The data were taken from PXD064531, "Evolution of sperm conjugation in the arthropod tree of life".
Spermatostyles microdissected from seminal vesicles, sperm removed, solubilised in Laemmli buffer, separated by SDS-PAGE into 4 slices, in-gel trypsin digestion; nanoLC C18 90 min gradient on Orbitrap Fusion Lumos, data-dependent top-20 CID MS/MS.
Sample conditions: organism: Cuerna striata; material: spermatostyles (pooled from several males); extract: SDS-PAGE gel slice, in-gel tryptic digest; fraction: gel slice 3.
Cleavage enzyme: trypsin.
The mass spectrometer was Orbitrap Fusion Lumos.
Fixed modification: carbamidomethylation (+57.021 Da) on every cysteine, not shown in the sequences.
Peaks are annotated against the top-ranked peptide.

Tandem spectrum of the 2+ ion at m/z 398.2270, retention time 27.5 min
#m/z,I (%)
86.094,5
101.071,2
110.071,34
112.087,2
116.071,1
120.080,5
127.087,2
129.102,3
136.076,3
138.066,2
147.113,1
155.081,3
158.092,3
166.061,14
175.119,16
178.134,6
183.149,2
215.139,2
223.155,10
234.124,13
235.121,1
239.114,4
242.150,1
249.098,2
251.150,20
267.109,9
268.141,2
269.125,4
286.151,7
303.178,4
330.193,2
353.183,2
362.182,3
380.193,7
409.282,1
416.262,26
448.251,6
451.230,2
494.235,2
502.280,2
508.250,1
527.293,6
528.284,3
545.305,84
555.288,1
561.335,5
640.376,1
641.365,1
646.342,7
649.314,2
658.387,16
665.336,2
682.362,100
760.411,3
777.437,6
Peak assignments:
y1 175.119
y4 416.262
y5 545.305
y6 682.362
b2 251.150
b3 380.193
b4 451.230
y1-NH3 158.092
y5-H2O 527.293
y6-NH3 665.336
b3-H2O 362.182
a2 223.155
internal HE-CO 239.114
internal AAV 242.150
internal HE-H2O 249.098
internal HE 267.109
immonium L/I 86.094
immonium H 110.071
immonium R-NH3 112.087
First choice: LHEAAVR [60%]; or LHAEAVR [15%]; or something else [25%]
Neutral mass: 794.439 Da